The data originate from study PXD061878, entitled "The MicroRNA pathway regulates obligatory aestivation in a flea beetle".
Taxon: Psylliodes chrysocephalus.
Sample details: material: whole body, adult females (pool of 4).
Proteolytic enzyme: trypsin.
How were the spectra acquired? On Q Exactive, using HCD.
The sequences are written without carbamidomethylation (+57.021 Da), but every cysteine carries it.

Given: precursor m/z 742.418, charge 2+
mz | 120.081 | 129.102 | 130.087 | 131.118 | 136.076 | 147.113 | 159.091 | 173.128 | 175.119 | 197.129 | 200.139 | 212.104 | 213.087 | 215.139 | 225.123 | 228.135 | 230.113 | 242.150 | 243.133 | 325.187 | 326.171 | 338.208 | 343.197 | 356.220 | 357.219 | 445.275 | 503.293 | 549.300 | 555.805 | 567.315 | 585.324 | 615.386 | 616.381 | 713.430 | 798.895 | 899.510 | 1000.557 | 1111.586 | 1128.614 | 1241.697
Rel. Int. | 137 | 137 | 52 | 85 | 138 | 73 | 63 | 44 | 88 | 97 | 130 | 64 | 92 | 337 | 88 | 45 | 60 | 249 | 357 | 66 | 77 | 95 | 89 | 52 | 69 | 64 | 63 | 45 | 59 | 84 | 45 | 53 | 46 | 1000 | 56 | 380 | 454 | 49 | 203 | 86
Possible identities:
1. EILQTWPLTQVR	99%
Modifications: none | Chemical formula: C68H110N18O19 | Calculated mass: 1482.8195 Da | Backbone bonds with an ion: 8 of 11 | Organism: Psylliodes chrysocephalus | Precursor neutral mass: 1482.821 Da | Residues whose order the peaks leave open: E1-I2, T9-V11
Ion assignments:
- 713.430: y6
- 1000.557: y8
- 899.510: y7
- 243.133: b2
- 215.139: a2
- 242.150: internal LQ
- 1128.614: y9
- 200.139: internal QV-CO
- 338.208: b3-H2O
- 343.197: internal LQT
- 175.119: y1
- 225.123: b2-H2O
- 1241.697: y10
- 567.315: b5-H2O
- 357.219: y6++
- 325.187: internal LQT-H2O
- 212.104: internal QT-H2O
- 159.091: Imm-W
- 503.293: y4
- 230.113: internal QT
- 555.805: y9-H2O++
- 356.220: b3
- 1111.586: y9-NH3
- 616.381: y5
- 228.135: internal QV
- 585.324: b5